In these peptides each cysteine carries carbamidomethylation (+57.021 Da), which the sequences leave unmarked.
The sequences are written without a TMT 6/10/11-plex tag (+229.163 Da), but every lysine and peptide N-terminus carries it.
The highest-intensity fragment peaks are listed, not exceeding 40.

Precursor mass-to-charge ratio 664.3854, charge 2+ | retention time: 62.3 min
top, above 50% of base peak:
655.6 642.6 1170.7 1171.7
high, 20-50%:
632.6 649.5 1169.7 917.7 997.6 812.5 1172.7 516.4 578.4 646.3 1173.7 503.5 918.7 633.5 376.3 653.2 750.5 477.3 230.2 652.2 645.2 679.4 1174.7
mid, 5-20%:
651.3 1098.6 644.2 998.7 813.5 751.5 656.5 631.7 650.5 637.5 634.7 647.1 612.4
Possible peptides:
#1 TGQYATTK [99%]
Modifications: only the fixed ones | Calculated mass: 1326.7549 Da | Error: +1.0 ppm | Cleavages seen: 6 of 7 | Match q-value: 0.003 | Source protein: Band 4.1-like protein 3 (EPB41L3, Q9Y2J2) | Position in protein: 450-457 | Measured neutral mass: 1326.756 Da | Residues whose order the peaks leave open: G2-Q3
Peak annotations: 376.3 (y1), 477.3 (y2), 516.4 (b3), 578.4 (y3), 649.5 (y4), 650.5 (y4 iso1), 655.6 (prec-H2O²⁺), 679.4 (b4), 750.5 (b5), 751.5 (b5 iso1), 812.5 (y5), 813.5 (y5 iso1), 997.6 (y7), 998.7 (y7 iso1)

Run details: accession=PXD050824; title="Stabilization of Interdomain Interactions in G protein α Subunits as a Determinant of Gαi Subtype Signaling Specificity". The sample was taken from Homo sapiens. The proteins had been digested by trypsin. The mass spectrometer used was Orbitrap Fusion, with CID as the fragmentation method. Fragment tolerance: 0.5 m/z.